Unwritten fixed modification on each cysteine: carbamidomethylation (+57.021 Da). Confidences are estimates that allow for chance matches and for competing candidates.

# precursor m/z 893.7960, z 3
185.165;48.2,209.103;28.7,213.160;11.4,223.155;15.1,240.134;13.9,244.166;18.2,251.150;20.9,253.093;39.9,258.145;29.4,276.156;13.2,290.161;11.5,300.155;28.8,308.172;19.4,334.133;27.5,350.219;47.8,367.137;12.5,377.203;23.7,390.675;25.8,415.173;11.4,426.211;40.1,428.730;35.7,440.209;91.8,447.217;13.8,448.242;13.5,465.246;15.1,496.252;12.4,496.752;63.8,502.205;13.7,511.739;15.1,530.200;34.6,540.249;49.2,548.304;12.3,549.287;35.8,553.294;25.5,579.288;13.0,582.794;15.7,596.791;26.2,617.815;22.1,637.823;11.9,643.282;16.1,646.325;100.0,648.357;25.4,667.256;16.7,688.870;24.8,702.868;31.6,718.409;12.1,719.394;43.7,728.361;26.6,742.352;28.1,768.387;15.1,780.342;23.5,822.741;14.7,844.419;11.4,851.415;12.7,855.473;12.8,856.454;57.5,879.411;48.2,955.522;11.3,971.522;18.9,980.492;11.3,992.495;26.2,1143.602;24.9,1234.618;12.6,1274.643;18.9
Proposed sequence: VIHDNYHIIEGLM[Oxidation]STVHGVTATQK, very strong
Modifications: oxidation on M13
Calculated monoisotopic mass: 2678.3486 Da
Share of listed intensity explained: 44%
Bonds covered: 12 of 23
Neutral mass: 2678.366 Da
Ions assigned: 548.304 -> y5+; 213.160 -> b2+; 350.219 -> b3+; 465.246 -> b4+; 579.288 -> b5+; 742.352 -> b6+; 879.411 -> b7+; 440.209 -> b7++; 992.495 -> b8+; 496.752 -> b8++; 553.294 -> b9++; 1234.618 -> b10+; 617.815 -> b10++; 646.325 -> b11++; 702.868 -> b12++; 258.145 -> y2-NH3+; 185.165 -> a2+; 851.415 -> a7+; 300.155 -> internal IEG; 367.137 -> internal HDN; 415.173 -> internal NYH; 530.200 -> internal HDNY

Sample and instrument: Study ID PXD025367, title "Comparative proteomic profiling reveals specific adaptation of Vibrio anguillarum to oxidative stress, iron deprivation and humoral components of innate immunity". Cultures in LB with 2% salt (LBs20) at 25°C harvested at several OD600 values or grown in M9va with salmon serum; pellet and secretome separated, bead homogenization, TCA precipitation, trypsin digestion, nanoLC-MS/MS on Ultimate 3000 with Q Exactive. The sample: organism: Vibrio anguillarum. Enzyme: trypsin. For these measurements the instrument was Q Exactive and fragmentation was done by HCD.